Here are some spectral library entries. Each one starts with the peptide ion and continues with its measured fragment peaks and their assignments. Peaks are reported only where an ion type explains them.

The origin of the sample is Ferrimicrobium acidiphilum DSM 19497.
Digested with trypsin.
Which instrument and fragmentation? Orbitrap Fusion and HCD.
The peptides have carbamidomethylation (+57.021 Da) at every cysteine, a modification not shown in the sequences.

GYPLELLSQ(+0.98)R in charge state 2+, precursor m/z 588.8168
136.07 31 immonium Y
158.09 10 y1-NH3
175.12 22 y1
183.15 123 int PL-CO
193.10 171 a2
211.14 95 int PL
221.09 34 b2
243.13 13 int LE
318.14 27 b3
340.19 84 int PLE
391.19 92 y3
453.27 19 int PLEL
469.77 26 y8-H2O 2+
478.77 999 y8 2+
504.28 106 y4
566.36 22 int PLELL
617.36 167 y5
746.40 352 y6
859.49 189 y7
956.54 402 y8
Probability: 0.98

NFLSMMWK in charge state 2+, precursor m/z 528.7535
120.08 176 immonium F
147.11 97 y1
159.09 68 immonium W
234.12 747 a2
262.12 216 b2
333.19 176 y2
375.20 108 b3
464.23 137 y3
536.20 76 int SMMW
595.28 108 y4
682.31 858 y5
795.39 999 y6
Probability: 0.99